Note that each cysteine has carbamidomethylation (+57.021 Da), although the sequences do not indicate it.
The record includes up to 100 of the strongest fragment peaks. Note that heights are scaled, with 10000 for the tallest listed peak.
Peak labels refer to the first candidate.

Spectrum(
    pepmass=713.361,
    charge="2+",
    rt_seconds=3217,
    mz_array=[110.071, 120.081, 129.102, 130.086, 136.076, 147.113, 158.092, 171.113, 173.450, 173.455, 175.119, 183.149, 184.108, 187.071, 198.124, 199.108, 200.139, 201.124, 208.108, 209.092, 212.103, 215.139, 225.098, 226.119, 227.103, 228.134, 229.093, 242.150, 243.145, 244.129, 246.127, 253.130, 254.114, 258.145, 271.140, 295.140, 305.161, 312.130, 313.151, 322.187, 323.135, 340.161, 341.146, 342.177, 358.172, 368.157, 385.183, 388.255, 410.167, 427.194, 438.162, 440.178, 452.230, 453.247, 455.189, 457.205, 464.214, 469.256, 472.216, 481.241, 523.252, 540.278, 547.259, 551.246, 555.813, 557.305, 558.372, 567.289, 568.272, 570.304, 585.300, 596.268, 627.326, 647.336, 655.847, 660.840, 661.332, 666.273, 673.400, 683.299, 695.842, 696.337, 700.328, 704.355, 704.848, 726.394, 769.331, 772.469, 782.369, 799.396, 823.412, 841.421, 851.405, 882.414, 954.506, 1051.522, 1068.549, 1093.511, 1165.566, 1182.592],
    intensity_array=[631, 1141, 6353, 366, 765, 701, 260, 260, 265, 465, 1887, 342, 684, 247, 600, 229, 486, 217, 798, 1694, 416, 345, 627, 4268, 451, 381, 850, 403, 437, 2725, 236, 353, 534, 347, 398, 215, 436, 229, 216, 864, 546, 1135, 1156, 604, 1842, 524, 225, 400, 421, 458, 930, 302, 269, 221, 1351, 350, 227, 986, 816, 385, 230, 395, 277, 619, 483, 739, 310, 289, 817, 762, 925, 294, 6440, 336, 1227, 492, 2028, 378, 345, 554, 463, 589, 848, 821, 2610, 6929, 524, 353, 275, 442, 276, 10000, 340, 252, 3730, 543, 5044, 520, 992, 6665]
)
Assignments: y1 +R 175.12; y2 +F 322.19; y3 +F 469.26; y4 +T 570.30; y5 +G 627.33; y6 +V 726.39; y7 +D 841.42; y8 +L 954.51; y9 +N 1068.55; y10 +N 1182.59; y11(2+) +K 655.85; b2 +DK 244.13; b3 +N 358.17; b4 +N 472.22; b5 +L 585.30; b6 +D 700.33; b7 +V 799.40; y1-NH3 158.09; y2-NH3 305.16; y3-NH3 452.23; y7-H2O 823.41; y9-NH3 1051.52; y10-NH3 1165.57; y11-NH3(2+) 647.34; b2-H2O 226.12; b2-NH3 227.10; b3-H2O 340.16; b3-NH3 341.15; b4-NH3 455.19; b5-H2O 567.29; b5-NH3 568.27; b6-NH3 683.30; b7-NH3 782.37; a5 557.31; prec-H2O(2+) 704.36; prec-NH3(2+) 704.85; int(NL-CO) 200.14; int(NL) 228.13; int(NN) 229.09; int(KN) 243.15; int(VGT) 258.15; int(NNL) 342.18; int(NNLD) 457.21; imm F 120.08
Peptide: DKNNLDVGTFFR
Estimated probability: 0.99
Formula: C63H96N18O20
Theoretical neutral mass: 1424.7048 Da
Cleavages seen: 11 of 11
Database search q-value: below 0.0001
Protein match: Molybdopterin oxidoreductase, chain B (SMUL_0273, A0AA86AIZ3)
Protein positions: 25-36
Observed mass: 1424.707 Da
Order not shown by the fragments: none

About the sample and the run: The study's record names Sulfurospirillum multivorans and Sulfurospirillum cavolei NBRC 109482. Sample conditions: material: cells; extract: crude extract, short SDS gel cleanup. The enzyme used for digestion was trypsin. MS/MS on Orbitrap Fusion, fragmentation by HCD.